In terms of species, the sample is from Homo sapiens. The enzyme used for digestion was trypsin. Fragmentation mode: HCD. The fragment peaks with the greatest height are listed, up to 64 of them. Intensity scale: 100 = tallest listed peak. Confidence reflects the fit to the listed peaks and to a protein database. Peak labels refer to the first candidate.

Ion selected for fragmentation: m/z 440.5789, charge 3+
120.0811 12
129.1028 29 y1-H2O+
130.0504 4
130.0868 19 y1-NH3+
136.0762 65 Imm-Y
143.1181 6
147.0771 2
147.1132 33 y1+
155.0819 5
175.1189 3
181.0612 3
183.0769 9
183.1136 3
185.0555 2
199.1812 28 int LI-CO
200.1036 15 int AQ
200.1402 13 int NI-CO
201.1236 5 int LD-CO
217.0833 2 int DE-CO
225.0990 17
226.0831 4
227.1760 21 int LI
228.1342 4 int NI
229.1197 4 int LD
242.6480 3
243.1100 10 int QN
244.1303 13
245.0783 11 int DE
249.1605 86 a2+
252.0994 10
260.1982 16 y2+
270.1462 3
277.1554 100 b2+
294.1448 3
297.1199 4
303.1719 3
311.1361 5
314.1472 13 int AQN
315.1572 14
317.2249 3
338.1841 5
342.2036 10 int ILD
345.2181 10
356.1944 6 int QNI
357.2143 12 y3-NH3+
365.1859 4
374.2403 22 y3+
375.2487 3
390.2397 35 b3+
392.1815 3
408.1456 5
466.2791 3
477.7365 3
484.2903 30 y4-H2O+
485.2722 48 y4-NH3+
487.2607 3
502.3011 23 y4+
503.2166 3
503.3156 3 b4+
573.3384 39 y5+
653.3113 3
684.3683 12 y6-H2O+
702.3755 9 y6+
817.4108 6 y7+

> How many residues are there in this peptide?
The peptide is 11 residues long.

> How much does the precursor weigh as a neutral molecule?
(m/z − 1.00728) × 3 = 1318.715 Da.

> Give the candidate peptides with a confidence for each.
YLILDEAQNIK
Posterior probability: 99%

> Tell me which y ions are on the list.
y1, y2, y3, y4, y5, y6 and y7.

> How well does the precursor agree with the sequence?
The mass error is +1.2 ppm, as the calculated m/z is 440.5784.

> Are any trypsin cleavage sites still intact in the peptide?
No.

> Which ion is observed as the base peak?
The peak at m/z 277.1554 comes from b2+, that is, the first 2 residues (YL), charge 1+.